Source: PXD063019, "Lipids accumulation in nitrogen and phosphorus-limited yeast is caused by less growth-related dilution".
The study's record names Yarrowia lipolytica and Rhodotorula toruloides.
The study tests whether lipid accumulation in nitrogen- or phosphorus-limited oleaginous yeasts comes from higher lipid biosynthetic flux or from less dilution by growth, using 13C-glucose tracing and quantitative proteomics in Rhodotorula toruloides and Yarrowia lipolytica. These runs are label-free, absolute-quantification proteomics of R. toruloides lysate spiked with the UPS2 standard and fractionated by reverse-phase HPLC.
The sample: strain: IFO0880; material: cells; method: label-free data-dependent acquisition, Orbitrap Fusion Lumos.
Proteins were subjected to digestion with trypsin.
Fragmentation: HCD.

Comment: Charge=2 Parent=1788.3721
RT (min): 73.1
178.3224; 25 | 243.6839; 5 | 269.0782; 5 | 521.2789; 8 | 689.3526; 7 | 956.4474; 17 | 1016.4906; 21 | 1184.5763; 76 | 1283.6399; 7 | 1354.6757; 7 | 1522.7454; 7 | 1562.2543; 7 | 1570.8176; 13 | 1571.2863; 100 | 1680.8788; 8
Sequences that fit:
* YASNPPPQTPAASTTPISDPLDAVPAPTEGDAEAVK [toss-up, 60%]
* something unlisted [toss-up, 40%]
Measured neutral mass: 3574.730 Da
Explained peaks: y12+ at 1184.58; y10+ at 1016.49; b9+ at 956.45; y32-NH3++ at 1562.25; y14+ at 1354.68; y13+ at 1283.64; y7+ at 689.35